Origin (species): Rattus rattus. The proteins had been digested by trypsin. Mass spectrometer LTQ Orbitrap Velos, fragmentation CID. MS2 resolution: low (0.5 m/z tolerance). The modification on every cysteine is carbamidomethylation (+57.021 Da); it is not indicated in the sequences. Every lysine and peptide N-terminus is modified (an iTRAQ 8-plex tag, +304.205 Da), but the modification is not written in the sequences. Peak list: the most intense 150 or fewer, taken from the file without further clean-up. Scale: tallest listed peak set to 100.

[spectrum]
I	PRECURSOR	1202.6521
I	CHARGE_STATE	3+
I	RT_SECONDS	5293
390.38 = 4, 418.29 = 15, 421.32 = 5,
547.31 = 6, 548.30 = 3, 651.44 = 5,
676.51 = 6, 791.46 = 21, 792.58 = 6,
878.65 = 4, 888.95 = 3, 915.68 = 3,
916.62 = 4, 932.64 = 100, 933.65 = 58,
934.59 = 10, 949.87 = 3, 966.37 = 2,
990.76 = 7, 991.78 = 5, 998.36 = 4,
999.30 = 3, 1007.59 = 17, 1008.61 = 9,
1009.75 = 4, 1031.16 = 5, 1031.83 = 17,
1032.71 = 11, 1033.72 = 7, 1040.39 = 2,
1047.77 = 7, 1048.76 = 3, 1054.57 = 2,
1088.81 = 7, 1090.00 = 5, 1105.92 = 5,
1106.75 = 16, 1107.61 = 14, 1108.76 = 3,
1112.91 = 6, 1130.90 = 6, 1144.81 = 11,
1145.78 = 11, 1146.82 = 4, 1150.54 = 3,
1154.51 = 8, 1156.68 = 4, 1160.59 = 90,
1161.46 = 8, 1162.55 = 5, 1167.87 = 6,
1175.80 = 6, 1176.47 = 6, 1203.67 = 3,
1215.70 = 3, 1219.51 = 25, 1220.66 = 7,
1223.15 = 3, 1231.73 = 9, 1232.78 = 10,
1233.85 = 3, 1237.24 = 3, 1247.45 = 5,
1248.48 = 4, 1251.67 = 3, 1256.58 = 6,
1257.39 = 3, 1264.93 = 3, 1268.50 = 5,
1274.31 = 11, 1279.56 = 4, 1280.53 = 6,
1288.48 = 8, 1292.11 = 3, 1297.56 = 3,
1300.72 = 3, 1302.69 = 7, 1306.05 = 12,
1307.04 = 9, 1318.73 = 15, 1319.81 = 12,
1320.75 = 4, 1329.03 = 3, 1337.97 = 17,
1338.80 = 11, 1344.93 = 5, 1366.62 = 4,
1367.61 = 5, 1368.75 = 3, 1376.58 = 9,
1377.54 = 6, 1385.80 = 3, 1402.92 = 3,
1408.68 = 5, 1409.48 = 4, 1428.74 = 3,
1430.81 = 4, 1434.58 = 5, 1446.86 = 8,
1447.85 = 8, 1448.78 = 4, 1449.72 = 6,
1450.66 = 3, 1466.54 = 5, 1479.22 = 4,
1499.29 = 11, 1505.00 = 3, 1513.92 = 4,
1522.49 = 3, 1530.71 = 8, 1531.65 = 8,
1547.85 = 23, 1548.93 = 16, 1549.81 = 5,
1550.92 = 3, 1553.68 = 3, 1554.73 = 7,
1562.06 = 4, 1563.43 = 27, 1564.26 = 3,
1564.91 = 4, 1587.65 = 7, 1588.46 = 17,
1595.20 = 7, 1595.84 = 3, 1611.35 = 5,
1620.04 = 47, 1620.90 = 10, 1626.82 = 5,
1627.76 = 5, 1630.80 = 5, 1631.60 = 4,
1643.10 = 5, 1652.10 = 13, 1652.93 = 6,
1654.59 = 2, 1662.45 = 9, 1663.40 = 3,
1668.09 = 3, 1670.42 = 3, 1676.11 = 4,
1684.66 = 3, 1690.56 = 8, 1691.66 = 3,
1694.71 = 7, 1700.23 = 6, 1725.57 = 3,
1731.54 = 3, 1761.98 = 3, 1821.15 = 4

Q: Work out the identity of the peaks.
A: 932.64 y8 | 933.65 y8+i | 1219.51 b8 | 1547.85 y14 | 791.46 b4 | 1337.97 b18^2 | 1007.59 b6 | 1031.83 y9 | 1548.93 y14+i | 1106.75 b7 | 1318.73 y12 | 418.29 b1 | 1107.61 b7+i | 1319.81 y12+i | 1144.81 y10 or b14^2 | 1032.71 y9+i | 1231.73 y11 or b16^2 | 1008.61 b6+i | 1288.48 b17^2 | 1447.85 y13+i | 1446.86 y13 | 1220.66 b8+i | 547.31 b2 | 676.51 b3 | 792.58 b4+i | 651.44 y5 | 1626.82 b11 | 1627.76 b11+i | 421.32 y3 | 878.65 b5 | 390.38 a1 | 1513.92 b10 | 1366.62 b9 | 548.30 b2+i

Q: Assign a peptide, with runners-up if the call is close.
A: IEEDSEVLM(ox)M(ox)IKTQSSLVPALTEFVR
ID confidence: 0.90
Alternative assignments: none close

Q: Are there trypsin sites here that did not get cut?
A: n = 1; after K12.

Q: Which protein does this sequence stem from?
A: Protein CutA (Cuta, Q6MGD0, Rattus norvegicus), residues 111 to 136.

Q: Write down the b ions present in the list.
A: b1, b2, b3, b4, b5, b6, b7, b8, b9, b10, b11, b17 and b18.

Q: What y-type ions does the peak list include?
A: y3, y5, y8, y9, y12, y13 and y14.